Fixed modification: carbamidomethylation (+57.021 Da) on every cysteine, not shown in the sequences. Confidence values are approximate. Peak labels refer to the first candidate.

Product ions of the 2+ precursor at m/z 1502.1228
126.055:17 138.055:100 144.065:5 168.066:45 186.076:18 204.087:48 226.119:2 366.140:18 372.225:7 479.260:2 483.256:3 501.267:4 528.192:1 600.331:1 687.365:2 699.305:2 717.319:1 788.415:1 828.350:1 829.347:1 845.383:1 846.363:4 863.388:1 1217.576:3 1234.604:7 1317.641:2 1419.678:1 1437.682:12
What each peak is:
y3 +PQK 372.225
y4 +E 501.267
y5 +V 600.331
y6 +S 687.365
y7 +T 788.415
b8 863.388
y4-H2O 483.256
b7-NH3 717.319
b8-H2O 845.383
b8-NH3 846.363
HexNAc fragment 138.055
HexNAc fragment 144.065
HexNAc-2H2O 168.066
HexNAc-H2O 186.076
HexNAc 204.087
HexHexNAc 366.140
Hex2HexNAc 528.192
Y0 1234.604
Y1 1437.682
int(PQ) 226.119
Best hit: FANNTSVEPQK, glycosylated (about 1769 Da of glycan, composition uncertain)
Confidence in the match: probable, 90%
Precursor neutral mass: 3002.231 Da

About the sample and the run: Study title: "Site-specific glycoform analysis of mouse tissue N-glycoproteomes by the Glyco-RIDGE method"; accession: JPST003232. Sample: Mus musculus. Conditions of this sample: material: pancreas. The sample was digested using trypsin. Instrument for these spectra: LTQ Orbitrap Velos.